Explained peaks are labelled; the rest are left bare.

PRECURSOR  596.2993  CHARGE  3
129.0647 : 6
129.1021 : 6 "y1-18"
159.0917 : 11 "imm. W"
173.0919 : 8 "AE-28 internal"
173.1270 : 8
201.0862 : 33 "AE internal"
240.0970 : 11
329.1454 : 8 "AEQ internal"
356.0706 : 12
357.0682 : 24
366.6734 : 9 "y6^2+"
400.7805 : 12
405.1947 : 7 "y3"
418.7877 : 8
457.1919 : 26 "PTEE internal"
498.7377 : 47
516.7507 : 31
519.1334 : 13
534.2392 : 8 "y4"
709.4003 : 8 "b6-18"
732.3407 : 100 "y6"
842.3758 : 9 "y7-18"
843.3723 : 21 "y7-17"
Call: QLLSWVAEQPTEEEK [low]

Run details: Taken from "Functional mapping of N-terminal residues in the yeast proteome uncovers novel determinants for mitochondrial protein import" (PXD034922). This one is from Saccharomyces cerevisiae. Recorded for this sample: strain: BY4741; material: cells; genotype: MAK3-protein A tagged; treatment: bait Mak3p (NatC); extract: IgG affinity purification of translating ribosomes (sel-TRAP). Protease used: trypsin. Mass spectrometer: Q Exactive. Fragmentation method: HCD.